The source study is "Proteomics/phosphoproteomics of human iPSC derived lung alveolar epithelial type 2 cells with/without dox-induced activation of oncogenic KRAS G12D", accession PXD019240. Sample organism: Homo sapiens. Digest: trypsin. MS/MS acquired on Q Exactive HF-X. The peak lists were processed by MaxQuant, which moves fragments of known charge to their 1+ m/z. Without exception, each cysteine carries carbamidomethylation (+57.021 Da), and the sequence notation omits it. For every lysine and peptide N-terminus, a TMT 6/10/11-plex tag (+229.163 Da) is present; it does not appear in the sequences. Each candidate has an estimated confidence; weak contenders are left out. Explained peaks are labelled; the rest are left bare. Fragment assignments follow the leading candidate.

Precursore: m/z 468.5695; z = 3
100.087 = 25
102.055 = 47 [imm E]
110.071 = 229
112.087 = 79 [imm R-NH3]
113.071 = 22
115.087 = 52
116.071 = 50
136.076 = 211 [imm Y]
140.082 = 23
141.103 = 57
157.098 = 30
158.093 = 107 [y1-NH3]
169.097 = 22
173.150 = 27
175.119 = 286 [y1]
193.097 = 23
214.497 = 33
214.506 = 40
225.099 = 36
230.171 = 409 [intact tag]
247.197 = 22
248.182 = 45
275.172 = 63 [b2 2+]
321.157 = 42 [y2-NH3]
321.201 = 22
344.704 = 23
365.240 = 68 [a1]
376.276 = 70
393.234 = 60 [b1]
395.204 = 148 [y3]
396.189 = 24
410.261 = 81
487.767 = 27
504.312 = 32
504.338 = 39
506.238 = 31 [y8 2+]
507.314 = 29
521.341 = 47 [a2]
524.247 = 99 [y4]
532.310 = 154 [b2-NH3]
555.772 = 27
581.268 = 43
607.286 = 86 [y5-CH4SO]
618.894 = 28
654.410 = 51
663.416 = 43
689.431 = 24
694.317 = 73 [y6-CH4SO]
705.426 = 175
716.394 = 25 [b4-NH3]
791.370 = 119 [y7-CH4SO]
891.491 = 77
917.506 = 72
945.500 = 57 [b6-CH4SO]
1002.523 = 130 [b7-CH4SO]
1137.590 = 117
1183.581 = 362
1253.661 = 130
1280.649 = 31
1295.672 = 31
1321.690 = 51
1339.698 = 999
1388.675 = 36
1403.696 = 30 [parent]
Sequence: YRPSM(ox)EGYR (confidence 99%)
PTMs: oxidation on M5
Formula: C58[13C]4H95N16[15N]O18S
Calculated monoisotopic mass: 1402.6866 Da
Error: +0.0 ppm
Protein: Catenin delta-1 (CTNND1, O60716)
Order not shown by the fragments: P3-M5, G7-Y8